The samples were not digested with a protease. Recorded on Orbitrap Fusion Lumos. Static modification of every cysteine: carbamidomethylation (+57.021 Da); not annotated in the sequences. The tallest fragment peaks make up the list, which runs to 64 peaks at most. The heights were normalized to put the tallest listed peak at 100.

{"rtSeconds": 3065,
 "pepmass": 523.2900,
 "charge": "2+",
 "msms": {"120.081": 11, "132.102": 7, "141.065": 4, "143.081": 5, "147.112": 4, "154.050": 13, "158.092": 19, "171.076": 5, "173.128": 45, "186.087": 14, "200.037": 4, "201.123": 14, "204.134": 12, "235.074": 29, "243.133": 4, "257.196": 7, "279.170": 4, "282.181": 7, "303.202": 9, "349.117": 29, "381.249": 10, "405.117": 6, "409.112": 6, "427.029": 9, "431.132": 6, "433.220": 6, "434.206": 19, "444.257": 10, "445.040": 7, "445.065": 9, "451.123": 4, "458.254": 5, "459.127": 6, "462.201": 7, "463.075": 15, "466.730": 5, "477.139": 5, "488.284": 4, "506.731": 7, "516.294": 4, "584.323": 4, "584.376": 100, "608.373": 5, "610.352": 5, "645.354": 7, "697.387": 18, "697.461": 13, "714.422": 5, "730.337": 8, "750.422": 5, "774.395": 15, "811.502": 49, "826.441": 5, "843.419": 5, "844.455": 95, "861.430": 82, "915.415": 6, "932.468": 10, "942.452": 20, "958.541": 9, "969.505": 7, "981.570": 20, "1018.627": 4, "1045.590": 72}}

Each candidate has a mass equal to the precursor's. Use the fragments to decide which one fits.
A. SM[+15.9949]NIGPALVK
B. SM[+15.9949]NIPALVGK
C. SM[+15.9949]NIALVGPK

B - SM[+15.9949]NIPALVGK. Matched b and y ions per candidate: 8 for A, 10 for B and 8 for C.

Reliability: 0.99
Interpreted peaks:
147.112	y1
204.134	y2
303.202	y3
584.376	y6
697.461	y7
811.502	y8
958.541	y9
235.074	b2
349.117	b3
462.201	b4
171.076	b2-CH4SO
434.206	a4
282.181	int. IPA
381.249	int. PALV